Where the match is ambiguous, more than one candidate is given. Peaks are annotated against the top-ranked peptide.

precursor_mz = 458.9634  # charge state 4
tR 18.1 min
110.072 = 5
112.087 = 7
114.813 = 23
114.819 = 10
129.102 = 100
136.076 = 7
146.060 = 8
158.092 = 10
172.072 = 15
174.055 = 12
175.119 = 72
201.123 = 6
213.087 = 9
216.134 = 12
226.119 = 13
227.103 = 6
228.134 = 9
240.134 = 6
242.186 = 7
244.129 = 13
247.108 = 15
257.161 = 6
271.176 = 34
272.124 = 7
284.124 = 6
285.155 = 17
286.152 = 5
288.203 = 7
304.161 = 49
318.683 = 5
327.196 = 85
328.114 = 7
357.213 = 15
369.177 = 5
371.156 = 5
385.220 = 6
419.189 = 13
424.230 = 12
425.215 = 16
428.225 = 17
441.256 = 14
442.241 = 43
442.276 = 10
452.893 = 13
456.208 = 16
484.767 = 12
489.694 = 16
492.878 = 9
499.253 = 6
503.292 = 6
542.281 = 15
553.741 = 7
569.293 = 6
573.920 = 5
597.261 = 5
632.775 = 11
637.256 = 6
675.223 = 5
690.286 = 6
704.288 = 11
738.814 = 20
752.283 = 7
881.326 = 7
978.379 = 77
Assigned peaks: y1 at 175.119 | y2 at 304.161 | y3 at 419.189 | y4 at 637.256 | y5 at 752.283 | y6 at 881.326 | y7 at 978.379 | y7(2+) at 489.694 | y8(2+) at 553.741 | y9(2+) at 597.261 | y10(2+) at 632.775 | y11(2+) at 690.286 | y12(2+) at 738.814 | y12(3+) at 492.878 | y14(3+) at 573.920 | b2 at 242.186 | b3 at 357.213 | b5 at 569.293 | y1-NH3 at 158.092 | y2-H2O at 286.152 | internal PDA at 284.124 | internal DPD at 328.114 | internal PDAS at 371.156 | internal KDPD at 456.208 | internal PDASK at 499.253 | internal PEDW[+31.9898]D at 675.223 | immonium R-NH3 at 112.087
Top hit: IKDPDASKPEDW[+31.9898]DER
Conf.: strong, 90%
Modified residues: dioxidation on W12
Matched intensity: 40%
Cleavages seen: 14 of 14
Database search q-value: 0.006
Protein: Calreticulin (CALR, P27797)
Protein positions: 208-222
Protein's organism: Homo sapiens

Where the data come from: In terms of species, the sample is from Homo sapiens. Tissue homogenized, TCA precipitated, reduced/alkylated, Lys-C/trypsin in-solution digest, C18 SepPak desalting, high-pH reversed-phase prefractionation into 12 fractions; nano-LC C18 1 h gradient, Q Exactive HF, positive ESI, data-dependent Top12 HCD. Conditions of this sample: material: right atrium biopsy; clinical group: mitral valve regurgitation; fraction: 6. The sample was digested using trypsin. For these spectra the fragmentation method was HCD.